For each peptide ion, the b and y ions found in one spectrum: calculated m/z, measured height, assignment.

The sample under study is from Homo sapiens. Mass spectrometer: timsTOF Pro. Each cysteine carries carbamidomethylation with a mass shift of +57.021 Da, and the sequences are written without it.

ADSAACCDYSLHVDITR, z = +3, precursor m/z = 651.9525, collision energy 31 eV
274.10(558) [b3]
276.17(194) [y2]
345.14(768) [b4]
389.25(380) [y3]
416.18(372) [b5]
427.25(372) [y7^2]
470.76(1000) [y8^2]
504.28(217) [y4]
552.30(380) [y9^2]
576.21(550) [b6]
603.35(574) [y5]
609.81(465) [y10^2]
689.82(620) [y11^2]
740.40(612) [y6]
769.84(946) [y12^2]
805.36(426) [y13^2]
840.88(380) [y14^2]
851.27(264) [b8]
853.49(651) [y7]
884.39(597) [y15^2]
940.52(419) [y8]
941.91(209) [y16^2]
1103.58(264) [y9]
1218.61(202) [y10]

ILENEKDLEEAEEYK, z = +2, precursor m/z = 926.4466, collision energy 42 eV
227.18(526) [b2]
310.18(516) [y2]
356.22(526) [b3]
439.22(1000) [y3]
470.26(621) [b4]
568.26(716) [y4]
599.30(253) [b5]
639.30(642) [y5]
727.40(463) [b6]
768.34(663) [y6]
842.43(537) [b7]
897.38(474) [y7]
955.51(769) [b8]
1010.47(158) [y8]
1084.55(568) [b9]
1125.49(253) [y9]
1213.59(674) [b10]
1253.59(116) [y10]
1382.63(211) [y11]
1413.67(495) [b12]
1496.68(126) [y12]
1625.72(116) [y13]

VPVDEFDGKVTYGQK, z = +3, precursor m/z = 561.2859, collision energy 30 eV
197.13(641) [b2]
275.17(441) [y2]
332.19(412) [y3]
411.22(229) [b4]
412.24(294) [y7^2]
440.75(435) [y8^2]
494.24(276) [b9^2]
495.26(376) [y4]
498.26(194) [y9^2]
540.27(171) [b5]
571.80(300) [y10^2]
596.30(759) [y5]
636.32(323) [y11^2]
687.33(118) [b6]
693.83(588) [y12^2]
695.37(1000) [y6]
743.36(982) [y13^2]
768.37(376) [b14^2]
791.89(529) [y14^2]
802.36(194) [b7]
823.47(323) [y7]
859.38(182) [b8]
880.49(65) [y8]
987.48(59) [b9]
995.52(259) [y9]
1142.58(241) [y10]
1271.63(59) [y11]
1386.65(135) [y12]

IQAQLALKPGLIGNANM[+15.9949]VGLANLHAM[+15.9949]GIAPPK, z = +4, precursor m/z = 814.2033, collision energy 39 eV
242.15(351) [b2]
244.17(620) [y2]
313.19(614) [b3]
341.22(1000) [y3]
412.26(58) [y4]
441.25(427) [b4]
469.25(257) [y9^2]
525.79(485) [y10^2]
554.33(363) [b5]
582.36(152) [y6]
582.81(281) [y11^2]
618.33(275) [y12^2]
623.90(380) [b12^2]
625.37(310) [b6]
674.87(351) [y13^2]
703.38(538) [y14^2]
738.45(140) [b7]
744.95(292) [b15^2]
752.92(322) [y15^2]
800.43(556) [y8]
826.44(140) [y16^2]
866.55(246) [b8]
875.49(421) [b17^2]
883.46(205) [y17^2]
937.49(398) [y9]
976.00(164) [y19^2]
1004.51(298) [y20^2]
1050.58(199) [y10]
1061.05(357) [y21^2]
1133.70(58) [b11]
1146.10(503) [y23^2]
1164.62(216) [y11]
1194.63(351) [y24^2]
1246.79(123) [b12]
1405.76(234) [y14]
1407.28(228) [y28^2]

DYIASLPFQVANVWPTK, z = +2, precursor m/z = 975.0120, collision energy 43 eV
279.10(1000) [b2]
345.21(627) [y3]
392.18(459) [b3]
463.22(432) [b4]
531.29(414) [y4]
550.25(805) [b5]
630.36(45) [y5]
663.33(509) [b6]
744.40(359) [y6]
760.39(214) [b7]
815.44(114) [y7]
907.46(236) [b8]
914.51(191) [y8]
1035.51(195) [b9]
1042.57(332) [y9]
1134.58(123) [b10]
1189.64(191) [y10]
1286.69(373) [y11]
1399.77(209) [y12]
1418.73(168) [b13]
1486.81(259) [y13]

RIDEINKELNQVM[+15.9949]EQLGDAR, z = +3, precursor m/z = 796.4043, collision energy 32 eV
246.16(505) [y2]
385.22(565) [b3]
418.20(495) [y4]
499.77(808) [b8^2]
514.26(545) [b4]
531.29(677) [y5]
556.31(737) [b9^2]
613.33(778) [b10^2]
627.35(263) [b5]
659.35(798) [y6]
677.36(606) [b11^2]
726.89(576) [b12^2]
741.39(758) [b6]
788.39(515) [y7]
800.41(1000) [b13^2]
869.48(424) [b7]
935.43(748) [y8]
985.50(222) [b16^2]
998.53(232) [b8]
1002.00(485) [y17^2]
1034.49(515) [y9]
1071.53(565) [b18^2]
1111.61(768) [b9]
1276.59(101) [y11]

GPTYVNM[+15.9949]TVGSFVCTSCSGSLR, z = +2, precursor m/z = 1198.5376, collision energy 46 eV
256.13(563) [b3]
288.20(481) [y2]
432.26(1000) [y4]
518.26(177) [b5]
519.29(247) [y5]
632.30(348) [b6]
679.32(63) [y6]
766.35(171) [y7]
779.34(335) [b7]
979.46(519) [b9]
1027.43(297) [y9]
1036.48(146) [b10]
1126.50(70) [y10]
1270.58(196) [b12]
1273.57(215) [y11]
1360.60(70) [y12]
1417.62(234) [y13]
1516.69(392) [y14]
1630.72(196) [b15]

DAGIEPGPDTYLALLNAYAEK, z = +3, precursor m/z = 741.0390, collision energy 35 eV
244.09(770) [b3]
347.19(534) [y3]
357.18(110) [b4]
404.71(408) [y7^2]
486.22(461) [b5]
510.26(440) [y4]
581.29(272) [y5]
583.27(204) [b6]
640.29(110) [b7]
695.34(633) [y6]
791.41(304) [y14^2]
808.42(1000) [y7]
819.92(298) [y15^2]
852.37(267) [b9]
868.45(502) [y16^2]
921.50(215) [y8]
932.97(110) [y17^2]
953.42(52) [b10]
992.54(900) [y9]
1018.02(131) [y19^2]
1105.63(267) [y10]
1116.48(403) [b11]
1268.69(126) [y11]
1413.69(52) [b14]